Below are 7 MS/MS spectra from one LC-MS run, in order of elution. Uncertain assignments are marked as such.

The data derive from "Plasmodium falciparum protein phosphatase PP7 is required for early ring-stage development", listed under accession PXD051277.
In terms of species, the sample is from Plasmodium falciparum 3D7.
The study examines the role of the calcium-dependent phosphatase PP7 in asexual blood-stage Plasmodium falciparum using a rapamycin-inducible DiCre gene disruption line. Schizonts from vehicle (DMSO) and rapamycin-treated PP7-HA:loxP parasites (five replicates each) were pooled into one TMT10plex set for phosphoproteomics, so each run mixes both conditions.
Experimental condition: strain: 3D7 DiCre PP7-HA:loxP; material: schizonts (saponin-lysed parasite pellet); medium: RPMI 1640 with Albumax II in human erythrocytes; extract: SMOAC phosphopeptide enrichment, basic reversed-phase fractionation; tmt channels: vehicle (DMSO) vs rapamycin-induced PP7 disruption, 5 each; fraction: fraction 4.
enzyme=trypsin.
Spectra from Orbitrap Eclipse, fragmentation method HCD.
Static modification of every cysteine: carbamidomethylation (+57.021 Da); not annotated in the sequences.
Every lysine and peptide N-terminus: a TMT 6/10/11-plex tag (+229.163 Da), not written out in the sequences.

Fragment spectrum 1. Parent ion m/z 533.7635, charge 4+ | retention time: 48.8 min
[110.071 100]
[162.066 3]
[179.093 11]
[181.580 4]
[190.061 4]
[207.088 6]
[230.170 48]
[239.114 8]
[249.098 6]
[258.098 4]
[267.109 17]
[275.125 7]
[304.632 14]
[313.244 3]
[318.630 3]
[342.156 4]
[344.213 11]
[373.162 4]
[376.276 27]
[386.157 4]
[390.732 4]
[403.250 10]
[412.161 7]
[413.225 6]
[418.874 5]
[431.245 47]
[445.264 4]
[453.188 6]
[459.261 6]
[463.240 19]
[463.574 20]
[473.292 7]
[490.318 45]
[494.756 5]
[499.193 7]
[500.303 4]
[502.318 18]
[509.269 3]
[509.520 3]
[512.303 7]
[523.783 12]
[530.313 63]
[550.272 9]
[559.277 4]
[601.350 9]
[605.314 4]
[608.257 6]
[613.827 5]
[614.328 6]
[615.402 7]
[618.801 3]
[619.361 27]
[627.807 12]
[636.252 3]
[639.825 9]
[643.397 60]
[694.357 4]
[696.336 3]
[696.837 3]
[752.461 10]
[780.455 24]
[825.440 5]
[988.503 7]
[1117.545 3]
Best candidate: NSVLHHEYS[Phospho]HENK [confident]
Backbone bonds with an ion: 11 of 12
Stretches of unproven order: S9-H10
Matched peaks: [(110.071, "imm(H)"), (530.313, "b3"), (643.397, "b4"), (230.170, "intact tag"), (431.245, "b2"), (490.318, "y2"), (619.361, "y3"), (376.276, "y1"), (780.455, "b5"), (502.318, "a3"), (267.109, "int HE"), (523.783, "b7(2+)"), (627.807, "y8-98(2+)"), (344.213, "b1"), (752.461, "a5"), (403.250, "a2"), (601.350, "y3-18"), (639.825, "b9-98(2+)"), (239.114, "int HE-28"), (988.503, "y6-98"), (615.402, "a4"), (275.125, "int HH"), (512.303, "b3-18"), (473.292, "y2-17"), (249.098, "int HE-18"), (459.261, "b6(2+)"), (413.225, "y5-98(2+)"), (825.440, "y5-98"), (494.756, "y6-98(2+)"), (605.314, "b8(2+)"), (559.277, "y7-98(2+)"), (390.732, "b5(2+)"), (696.837, "y9-98(2+) iso1"), (509.520, "p-98(4+) iso1"), (509.269, "p-98(4+)"), (696.336, "y9-98(2+)"), (1117.545, "y7-98")]

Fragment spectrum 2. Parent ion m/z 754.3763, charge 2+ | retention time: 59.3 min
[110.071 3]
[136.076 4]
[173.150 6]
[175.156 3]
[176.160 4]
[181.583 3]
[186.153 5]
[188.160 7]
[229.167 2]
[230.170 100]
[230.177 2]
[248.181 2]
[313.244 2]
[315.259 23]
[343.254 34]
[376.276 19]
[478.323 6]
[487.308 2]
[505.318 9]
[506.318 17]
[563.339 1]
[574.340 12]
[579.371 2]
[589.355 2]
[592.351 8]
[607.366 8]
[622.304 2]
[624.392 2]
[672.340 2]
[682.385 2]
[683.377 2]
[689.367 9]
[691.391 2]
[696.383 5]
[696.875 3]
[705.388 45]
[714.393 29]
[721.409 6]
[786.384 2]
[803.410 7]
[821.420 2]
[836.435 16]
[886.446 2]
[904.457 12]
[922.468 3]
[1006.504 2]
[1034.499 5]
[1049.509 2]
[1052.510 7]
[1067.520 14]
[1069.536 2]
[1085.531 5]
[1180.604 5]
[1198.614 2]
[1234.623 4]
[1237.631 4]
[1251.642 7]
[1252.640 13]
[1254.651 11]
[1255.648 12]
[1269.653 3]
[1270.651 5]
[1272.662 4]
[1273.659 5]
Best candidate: LYTNDS[Phospho]EK [confident]
Backbone bonds with an ion: 7 of 7
Stretches of unproven order: none
Matched peaks: [(230.170, "intact tag"), (705.388, "p-98(2+)"), (343.254, "b1"), (315.259, "a1"), (376.276, "y1"), (506.318, "b2"), (836.435, "b5"), (1067.520, "y7-98"), (574.340, "y3-98"), (904.457, "y6-98"), (689.367, "y4-98"), (505.318, "y2"), (607.366, "b3"), (803.410, "y5-98"), (478.323, "a2"), (721.409, "b4"), (1034.499, "b7-98"), (136.076, "imm(Y)"), (579.371, "a3"), (487.308, "y2-18"), (589.355, "b3-18")]

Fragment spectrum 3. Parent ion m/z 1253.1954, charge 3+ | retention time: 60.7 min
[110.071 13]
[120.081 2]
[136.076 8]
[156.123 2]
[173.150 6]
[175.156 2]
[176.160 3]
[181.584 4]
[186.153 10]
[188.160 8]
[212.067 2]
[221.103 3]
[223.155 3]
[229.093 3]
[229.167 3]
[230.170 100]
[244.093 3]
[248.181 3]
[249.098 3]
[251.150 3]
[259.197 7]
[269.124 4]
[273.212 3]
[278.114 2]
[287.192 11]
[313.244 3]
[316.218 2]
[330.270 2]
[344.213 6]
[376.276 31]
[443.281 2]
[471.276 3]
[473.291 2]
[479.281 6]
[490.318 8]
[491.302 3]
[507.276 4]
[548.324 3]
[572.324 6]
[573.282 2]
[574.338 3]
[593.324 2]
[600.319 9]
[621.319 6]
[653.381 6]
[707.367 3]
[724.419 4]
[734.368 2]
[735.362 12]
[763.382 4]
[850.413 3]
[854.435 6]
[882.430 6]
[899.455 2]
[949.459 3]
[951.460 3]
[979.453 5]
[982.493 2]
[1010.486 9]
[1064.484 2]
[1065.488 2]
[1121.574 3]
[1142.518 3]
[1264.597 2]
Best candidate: GGYNNFQCSNENNNEQHITVDNT[Phospho]CM[Oxidation]DK [possible]; GGYNNFQCSNENNNEQHIT[Phospho]VDNTCM[Oxidation]DK [unlikely]; GGYNNFQCS[Phospho]NENNNEQHITVDNTCM[Oxidation]DK [unlikely]
Matched peaks under the best match: [(230.170, "intact tag"), (376.276, "y1"), (110.071, "imm(H)"), (735.362, "b5"), (287.192, "b1"), (1010.486, "b7"), (136.076, "imm(Y)"), (259.197, "a1"), (621.319, "b4"), (479.281, "a3"), (854.435, "a6"), (882.430, "b6"), (344.213, "b2"), (507.276, "b3"), (574.338, "y3-64"), (707.367, "a5"), (491.302, "y2"), (734.368, "y4-64"), (982.493, "a7"), (473.291, "y2-18"), (593.324, "a4"), (316.218, "a2"), (120.081, "imm(F)")]

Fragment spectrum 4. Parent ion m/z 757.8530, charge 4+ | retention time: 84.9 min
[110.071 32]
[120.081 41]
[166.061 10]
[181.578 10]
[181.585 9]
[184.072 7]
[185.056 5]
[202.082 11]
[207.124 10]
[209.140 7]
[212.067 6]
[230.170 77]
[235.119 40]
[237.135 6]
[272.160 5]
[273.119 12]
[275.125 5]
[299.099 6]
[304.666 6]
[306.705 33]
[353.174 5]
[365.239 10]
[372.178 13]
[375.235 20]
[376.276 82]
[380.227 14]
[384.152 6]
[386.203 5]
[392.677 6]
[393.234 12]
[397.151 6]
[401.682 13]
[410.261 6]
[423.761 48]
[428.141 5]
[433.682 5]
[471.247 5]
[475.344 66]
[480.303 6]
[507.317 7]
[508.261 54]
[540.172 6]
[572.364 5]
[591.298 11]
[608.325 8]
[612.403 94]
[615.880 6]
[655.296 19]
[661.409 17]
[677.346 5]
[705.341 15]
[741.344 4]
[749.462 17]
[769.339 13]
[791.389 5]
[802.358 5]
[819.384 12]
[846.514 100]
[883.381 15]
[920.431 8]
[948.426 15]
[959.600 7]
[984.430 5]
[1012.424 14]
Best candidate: YDM[Oxidation]NNEFS[Phospho]NDENSALIPHHVK [probable]; YDM[Oxidation]NNEFSNDENS[Phospho]ALIPHHVK [unlikely]
Backbone bonds with an ion: 14 of 20
Stretches of unproven order: F7-N12, A14-L15
Matched peaks under the best match: [(846.514, "y5"), (612.403, "y3"), (376.276, "y1"), (230.170, "intact tag"), (475.344, "y2"), (508.261, "b2"), (423.761, "y5(2+)"), (120.081, "imm(F)"), (235.119, "int PH"), (306.705, "y3(2+)"), (110.071, "imm(H)"), (375.235, "y4(2+)"), (655.296, "b3"), (749.462, "y4"), (883.381, "b5"), (948.426, "b6-64"), (705.341, "b4-64"), (1012.424, "b6"), (769.339, "b4"), (372.178, "int PHH"), (393.234, "b1"), (273.119, "int NSA"), (819.384, "b5-64"), (202.082, "int NS"), (591.298, "b3-64"), (365.239, "a1"), (207.124, "int PH-28"), (959.600, "y6"), (209.140, "int HV-28"), (184.072, "int NS-18"), (480.303, "y6(2+)"), (237.135, "int HV"), (615.880, "y9(2+)"), (272.160, "int SAL"), (275.125, "int HH"), (471.247, "int PHHV"), (386.203, "int NSAL"), (572.364, "y8(2+)"), (984.430, "a6"), (741.344, "a4")]

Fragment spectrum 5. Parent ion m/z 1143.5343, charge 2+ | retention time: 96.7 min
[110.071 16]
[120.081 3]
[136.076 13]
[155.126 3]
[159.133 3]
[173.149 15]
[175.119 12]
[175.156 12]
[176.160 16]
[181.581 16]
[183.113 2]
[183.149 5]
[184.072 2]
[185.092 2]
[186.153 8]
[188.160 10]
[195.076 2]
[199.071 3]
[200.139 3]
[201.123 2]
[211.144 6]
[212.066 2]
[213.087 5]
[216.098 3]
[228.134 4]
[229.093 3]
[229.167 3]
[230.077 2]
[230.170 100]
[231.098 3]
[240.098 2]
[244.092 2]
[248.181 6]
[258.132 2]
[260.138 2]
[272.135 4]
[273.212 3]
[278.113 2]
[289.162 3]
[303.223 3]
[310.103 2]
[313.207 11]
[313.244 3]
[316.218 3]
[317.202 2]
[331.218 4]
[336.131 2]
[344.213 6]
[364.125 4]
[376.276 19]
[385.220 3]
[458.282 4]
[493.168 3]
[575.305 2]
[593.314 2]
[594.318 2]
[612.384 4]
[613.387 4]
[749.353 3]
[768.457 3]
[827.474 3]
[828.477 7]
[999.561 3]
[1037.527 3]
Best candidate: TFDDNNNLT[Phospho]DNTPLINR [likely]; TFDDNNNLTDNT[Phospho]PLINR [unlikely]
Matched peaks under the best match: [(230.170, "intact tag"), (175.119, "y1"), (331.218, "b1"), (272.135, "y2-17"), (612.384, "y5"), (303.223, "a1"), (827.474, "y7"), (120.081, "imm(F)"), (289.162, "y2"), (385.220, "y3-17"), (593.314, "b3"), (575.305, "b3-18")]

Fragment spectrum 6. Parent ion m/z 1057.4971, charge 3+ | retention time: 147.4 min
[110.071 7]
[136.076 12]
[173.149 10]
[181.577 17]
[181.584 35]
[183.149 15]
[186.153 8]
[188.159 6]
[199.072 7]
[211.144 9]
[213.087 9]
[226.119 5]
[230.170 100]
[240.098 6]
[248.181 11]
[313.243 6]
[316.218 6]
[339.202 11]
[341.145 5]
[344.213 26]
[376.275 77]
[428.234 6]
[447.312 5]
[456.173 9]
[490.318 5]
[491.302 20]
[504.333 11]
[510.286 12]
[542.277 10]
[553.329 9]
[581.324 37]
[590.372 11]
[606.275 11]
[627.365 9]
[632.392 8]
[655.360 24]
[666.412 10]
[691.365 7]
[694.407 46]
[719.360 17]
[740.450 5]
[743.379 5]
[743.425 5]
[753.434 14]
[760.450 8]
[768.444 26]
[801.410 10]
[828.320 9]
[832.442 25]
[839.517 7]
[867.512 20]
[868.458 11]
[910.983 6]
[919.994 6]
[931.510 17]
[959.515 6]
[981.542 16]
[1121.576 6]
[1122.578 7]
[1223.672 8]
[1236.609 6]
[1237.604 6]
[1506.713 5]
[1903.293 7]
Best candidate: M[Oxidation]DNILVPLQS[Phospho]LTDADYS[Phospho]EQQQK [possible]; M[Oxidation]DNILVPLQSLT[Phospho]DADYS[Phospho]EQQQK [unlikely]
Matched peaks under the best match: [(230.170, "intact tag"), (376.275, "y1"), (768.444, "b5-64"), (832.442, "b5"), (655.360, "b4-64"), (867.512, "b6-64"), (719.360, "b4"), (931.510, "b6"), (136.076, "imm(Y)"), (504.333, "y2"), (339.202, "int PLQ"), (606.275, "b3"), (542.277, "b3-64"), (632.392, "y3"), (760.450, "y4"), (1122.578, "y7-98 iso1"), (691.365, "a4"), (1237.604, "y8-98 iso1"), (1236.609, "y8-98"), (1121.576, "y7-98"), (428.234, "b2-64"), (743.425, "y4-17")]

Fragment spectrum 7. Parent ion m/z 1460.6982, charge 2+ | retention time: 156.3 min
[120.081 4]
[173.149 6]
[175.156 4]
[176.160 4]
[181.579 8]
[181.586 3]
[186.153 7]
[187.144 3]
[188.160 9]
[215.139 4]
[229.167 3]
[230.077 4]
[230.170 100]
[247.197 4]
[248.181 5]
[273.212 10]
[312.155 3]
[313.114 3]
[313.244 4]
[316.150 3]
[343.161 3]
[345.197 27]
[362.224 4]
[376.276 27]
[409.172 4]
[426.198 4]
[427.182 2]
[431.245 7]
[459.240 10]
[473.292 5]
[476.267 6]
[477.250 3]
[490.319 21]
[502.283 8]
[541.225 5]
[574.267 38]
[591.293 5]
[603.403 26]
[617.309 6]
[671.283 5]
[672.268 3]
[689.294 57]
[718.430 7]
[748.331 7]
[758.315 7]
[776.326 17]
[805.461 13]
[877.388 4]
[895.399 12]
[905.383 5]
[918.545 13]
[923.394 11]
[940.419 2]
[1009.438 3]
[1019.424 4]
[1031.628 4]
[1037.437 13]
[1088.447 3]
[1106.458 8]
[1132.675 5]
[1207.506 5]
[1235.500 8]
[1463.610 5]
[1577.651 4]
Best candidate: DNDDSFNS[Phospho]ELDNITILSDLNK [confident]
Backbone bonds with an ion: 15 of 20
Stretches of unproven order: S8-I13
Matched peaks: [(230.170, "intact tag"), (689.294, "b4"), (574.267, "b3"), (345.197, "b1"), (376.276, "y1"), (603.403, "y3"), (490.319, "y2"), (776.326, "b5"), (1037.437, "b7"), (918.545, "y6"), (805.461, "y5"), (895.399, "a6"), (923.394, "b6"), (459.240, "b2"), (1106.458, "b8-98"), (1235.500, "b9-98"), (718.430, "y4"), (748.331, "a5"), (758.315, "b5-18"), (431.245, "a2"), (1463.610, "b11-98"), (671.283, "b4-18"), (1132.675, "y8"), (473.292, "y2-17"), (905.383, "b6-18"), (1031.628, "y7"), (230.077, "int ND"), (120.081, "imm(F)"), (1019.424, "b7-18"), (1577.651, "b12-98"), (215.139, "int IT"), (187.144, "int IT-28"), (343.161, "int LDN"), (672.268, "b4-17"), (316.150, "int LSD"), (1009.438, "a7")]